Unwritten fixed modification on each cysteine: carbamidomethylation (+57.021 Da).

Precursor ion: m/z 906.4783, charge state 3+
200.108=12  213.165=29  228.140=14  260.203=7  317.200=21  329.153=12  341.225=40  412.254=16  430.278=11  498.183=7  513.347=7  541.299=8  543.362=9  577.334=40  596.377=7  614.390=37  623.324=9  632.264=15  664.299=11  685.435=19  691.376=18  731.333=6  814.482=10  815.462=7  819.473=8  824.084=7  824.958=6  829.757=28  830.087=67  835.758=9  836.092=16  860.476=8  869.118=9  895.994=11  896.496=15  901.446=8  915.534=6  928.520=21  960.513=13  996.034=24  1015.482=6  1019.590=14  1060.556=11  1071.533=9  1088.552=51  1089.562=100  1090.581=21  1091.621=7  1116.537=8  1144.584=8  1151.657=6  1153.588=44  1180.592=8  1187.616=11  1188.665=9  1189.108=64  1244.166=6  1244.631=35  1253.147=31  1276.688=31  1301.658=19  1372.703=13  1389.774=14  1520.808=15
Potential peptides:
* IVQAEGEAEAAKMLGEALSKNPGYIK: firm, 99%
Modified residues: none; Molecular formula: C119H197N31O39S; Matched intensity: 37%; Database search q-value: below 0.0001; From protein: Prohibitin-2 (PHB2, Q99623); Measured neutral mass: 2716.413 Da; Stretches of unproven order: I1-V2, G15-A17, L18-S19, P22-K26
Fragment annotation: 412.254 = b4; 541.299 = b5; 577.334 = y5; 691.376 = y6; 819.473 = y7; 824.958 = y15^2+; 835.758 = y24^3+; 836.092 = y24^3+ 13C; 860.476 = y16^2+; 895.994 = y17^2+; 896.496 = y17^2+ 13C; 960.513 = y18^2+; 996.034 = y19^2+; 1019.590 = y9; 1060.556 = y20^2+; 1144.584 = y22-H2O^2+; 1153.588 = y22^2+; 1180.592 = b12-NH3; 1189.108 = y23^2+; 1244.631 = y24-NH3^2+; 1276.688 = y12; 1389.774 = y13; 1520.808 = y14

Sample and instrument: Species listed for the study: Homo sapiens and Mus musculus. The sample was digested using trypsin. Measurements were performed with Q Exactive as the instrument.